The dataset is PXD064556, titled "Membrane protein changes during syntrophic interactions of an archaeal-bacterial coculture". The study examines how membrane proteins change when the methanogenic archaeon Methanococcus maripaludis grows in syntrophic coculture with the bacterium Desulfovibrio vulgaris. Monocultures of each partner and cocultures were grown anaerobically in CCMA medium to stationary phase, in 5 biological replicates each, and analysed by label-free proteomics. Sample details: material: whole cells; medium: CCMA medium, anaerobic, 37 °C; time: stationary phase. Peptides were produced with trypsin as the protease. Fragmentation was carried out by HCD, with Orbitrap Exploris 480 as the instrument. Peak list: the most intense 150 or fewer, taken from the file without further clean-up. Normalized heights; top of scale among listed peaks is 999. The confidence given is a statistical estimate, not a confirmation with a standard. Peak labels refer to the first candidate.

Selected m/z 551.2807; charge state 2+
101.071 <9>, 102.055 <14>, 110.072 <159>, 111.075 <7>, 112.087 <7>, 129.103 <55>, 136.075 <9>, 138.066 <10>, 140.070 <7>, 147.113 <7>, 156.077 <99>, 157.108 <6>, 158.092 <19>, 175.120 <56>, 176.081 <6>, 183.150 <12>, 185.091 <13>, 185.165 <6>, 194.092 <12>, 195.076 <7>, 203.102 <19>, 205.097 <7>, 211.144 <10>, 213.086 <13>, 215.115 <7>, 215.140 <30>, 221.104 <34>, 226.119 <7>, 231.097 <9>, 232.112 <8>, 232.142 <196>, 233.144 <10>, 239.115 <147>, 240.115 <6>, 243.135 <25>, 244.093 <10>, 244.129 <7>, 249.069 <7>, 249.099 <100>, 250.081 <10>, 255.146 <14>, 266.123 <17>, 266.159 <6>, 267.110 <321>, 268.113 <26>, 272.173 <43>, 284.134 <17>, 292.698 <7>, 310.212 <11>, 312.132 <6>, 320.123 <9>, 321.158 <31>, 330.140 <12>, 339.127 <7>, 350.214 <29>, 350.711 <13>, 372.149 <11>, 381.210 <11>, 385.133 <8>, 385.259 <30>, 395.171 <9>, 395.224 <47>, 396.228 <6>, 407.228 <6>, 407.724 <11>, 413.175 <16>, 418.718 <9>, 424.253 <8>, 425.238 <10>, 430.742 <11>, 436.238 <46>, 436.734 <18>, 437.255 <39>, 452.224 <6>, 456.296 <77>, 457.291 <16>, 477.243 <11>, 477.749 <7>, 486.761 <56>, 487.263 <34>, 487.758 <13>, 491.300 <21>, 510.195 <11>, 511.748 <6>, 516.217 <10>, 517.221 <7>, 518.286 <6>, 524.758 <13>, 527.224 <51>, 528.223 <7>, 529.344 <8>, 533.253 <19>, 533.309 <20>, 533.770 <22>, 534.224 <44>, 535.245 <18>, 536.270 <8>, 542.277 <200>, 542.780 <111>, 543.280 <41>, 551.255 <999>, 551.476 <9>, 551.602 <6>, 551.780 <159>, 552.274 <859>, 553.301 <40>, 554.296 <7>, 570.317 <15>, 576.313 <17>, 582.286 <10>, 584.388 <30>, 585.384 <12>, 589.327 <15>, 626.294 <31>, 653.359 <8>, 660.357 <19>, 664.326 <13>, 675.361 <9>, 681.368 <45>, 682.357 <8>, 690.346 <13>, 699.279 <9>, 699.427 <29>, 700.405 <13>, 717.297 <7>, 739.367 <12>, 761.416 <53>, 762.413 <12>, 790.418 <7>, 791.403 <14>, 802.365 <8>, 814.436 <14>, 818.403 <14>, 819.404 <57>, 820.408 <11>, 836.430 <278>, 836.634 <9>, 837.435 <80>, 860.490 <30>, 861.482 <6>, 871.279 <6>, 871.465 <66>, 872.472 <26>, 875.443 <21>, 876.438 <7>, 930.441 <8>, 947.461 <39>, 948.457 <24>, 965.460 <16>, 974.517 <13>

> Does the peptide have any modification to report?
Negative.

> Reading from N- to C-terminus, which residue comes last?
Arginine, symbol R.

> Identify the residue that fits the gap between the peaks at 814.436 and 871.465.
The residue matching the gap of 57.029 is glycine (G), residue mass 57.021.

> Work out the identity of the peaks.
y1 +R = 175.120, y2 +P = 272.173, y3 +L = 385.259, y4 +A = 456.296, y5 +K = 584.388, y5 2+ = 292.698, y6 +D = 699.427, y6 2+ = 350.214, y7 +D = 814.436, y7 2+ = 407.724, y8 +G = 871.465, y8 2+ = 436.238, y9 2+ +T = 486.761, b2 +ET = 231.097, b7 = 717.297, y1-H2O = 157.108, y1-NH3 = 158.092, y2-NH3 = 255.146, b2-H2O = 213.086, b4-H2O = 385.133, a1 = 102.055, a2 = 203.102, prec-H2O 2+ = 542.277, R-NH3 immonium = 112.087, y9 2+ 13C = 487.263, prec-H2O 2+ 13C = 542.780, prec-H2O 2+ 13C2 = 543.280, y8 13C = 872.472

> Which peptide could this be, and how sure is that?
1. ETGDDKALPR [0.99]

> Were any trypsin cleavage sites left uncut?
The peptide has 1, after K6.

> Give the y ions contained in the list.
y1, y2, y3, y4, y5, y6, y7, y8 and y9.